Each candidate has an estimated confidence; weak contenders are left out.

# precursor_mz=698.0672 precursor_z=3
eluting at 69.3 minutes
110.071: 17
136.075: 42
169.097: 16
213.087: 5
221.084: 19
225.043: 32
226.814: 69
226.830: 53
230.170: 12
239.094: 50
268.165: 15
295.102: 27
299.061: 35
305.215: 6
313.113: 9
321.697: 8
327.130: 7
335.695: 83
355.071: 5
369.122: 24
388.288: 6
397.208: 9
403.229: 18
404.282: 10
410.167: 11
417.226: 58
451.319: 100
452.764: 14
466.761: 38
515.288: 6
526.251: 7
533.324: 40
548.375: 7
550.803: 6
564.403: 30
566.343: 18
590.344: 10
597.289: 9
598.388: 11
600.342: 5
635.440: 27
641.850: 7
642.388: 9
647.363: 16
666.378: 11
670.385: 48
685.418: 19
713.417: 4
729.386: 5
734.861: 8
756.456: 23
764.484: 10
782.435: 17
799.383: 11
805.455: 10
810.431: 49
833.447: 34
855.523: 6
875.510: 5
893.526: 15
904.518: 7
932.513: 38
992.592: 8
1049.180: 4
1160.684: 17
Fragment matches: 110.071 = immonium H | 136.075 = immonium Y | 169.097 = PA internal | 268.165 = VPA internal | 305.215 = intact tag | 335.695 = b3^2 | 397.208 = PAVE internal | 404.282 = b1 | 417.226 = b4^2 | 451.319 = y1 | 466.761 = b5^2 | 515.288 = b6^2 | 526.251 = PAVEE internal | 533.324 = b2 | 550.803 = b7^2 | 564.403 = y2 | 597.289 = PAVEEA internal | 600.342 = b8^2 | 635.440 = y3 | 642.388 = a3 | 670.385 = b3 | 729.386 = b10^2 | 764.484 = y4 | 805.455 = a4 | 833.447 = b4 | 875.510 = y5-18 | 893.526 = y5 | 904.518 = a5 | 932.513 = b5 | 992.592 = y6 | 1160.684 = y8
ID: [+304.2071]-VEHYVPAVEEAIK[+304.2071] (confidence 99%)
Modified residues: a TMTpro tag on the N-terminus and a TMTpro tag on K13
Formula: C84[13C]14H156N18[15N]4O27
Calculated monoisotopic mass: 2091.1861 Da
Precursor mass error: -3.0 ppm
Cleavages seen: 12 of 12
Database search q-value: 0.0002
From protein: Peptidyl-dipeptidase (dcp, Q6MII6)
Position in protein: 25-37
Species: Bdellovibrio bacteriovorus
Order not shown by the fragments: none

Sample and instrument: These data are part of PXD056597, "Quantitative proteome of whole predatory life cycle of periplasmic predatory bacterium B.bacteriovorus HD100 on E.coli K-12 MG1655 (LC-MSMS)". The biological source of the sample is Bdellovibrio bacteriovorus HD100. Sample conditions: strain: HD100 and K-12 MG1655; material: cell pellet; genotype: wild type; medium: Ca/HEPES buffer. enzyme=trypsin. The data come from Orbitrap Fusion Lumos.